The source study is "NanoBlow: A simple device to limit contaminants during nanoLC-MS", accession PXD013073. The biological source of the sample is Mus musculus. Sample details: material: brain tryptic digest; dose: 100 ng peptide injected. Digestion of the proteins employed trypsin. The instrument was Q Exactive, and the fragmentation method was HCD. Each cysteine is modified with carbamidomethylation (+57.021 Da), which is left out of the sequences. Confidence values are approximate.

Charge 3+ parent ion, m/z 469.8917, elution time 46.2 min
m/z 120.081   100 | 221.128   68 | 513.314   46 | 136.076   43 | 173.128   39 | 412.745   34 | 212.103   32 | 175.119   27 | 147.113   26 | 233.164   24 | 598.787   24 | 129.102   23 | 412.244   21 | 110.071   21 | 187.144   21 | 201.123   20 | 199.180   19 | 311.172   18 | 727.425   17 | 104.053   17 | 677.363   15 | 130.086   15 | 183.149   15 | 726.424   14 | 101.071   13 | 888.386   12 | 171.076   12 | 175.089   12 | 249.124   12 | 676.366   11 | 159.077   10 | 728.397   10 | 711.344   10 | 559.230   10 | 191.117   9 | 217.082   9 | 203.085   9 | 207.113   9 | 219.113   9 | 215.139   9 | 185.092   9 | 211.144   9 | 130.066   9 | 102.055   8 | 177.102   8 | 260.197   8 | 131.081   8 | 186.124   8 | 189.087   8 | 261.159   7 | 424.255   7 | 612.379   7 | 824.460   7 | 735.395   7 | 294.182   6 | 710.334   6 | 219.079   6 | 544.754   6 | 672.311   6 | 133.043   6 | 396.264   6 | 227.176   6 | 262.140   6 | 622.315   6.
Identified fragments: 102.055 (imm(E)), 110.071 (imm(H)), 120.081 (imm(F)), 129.102 (y1-H2O), 130.086 (y1-NH3), 133.043 (imm(C(cam))), 147.113 (y1), 221.128 (a2), 249.124 (b2), 262.140 (y2), 544.754 (y9++), 559.230 (y4), 672.311 (y5), 888.386 (y7)
Candidates: {"TFASLSELHCDK": "fairly confident"}
Modifications: only the fixed ones
Error: +2.3 ppm
Intensity explained: 31%
Bonds covered: 7 of 11
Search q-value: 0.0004
Measured neutral mass: 1406.653 Da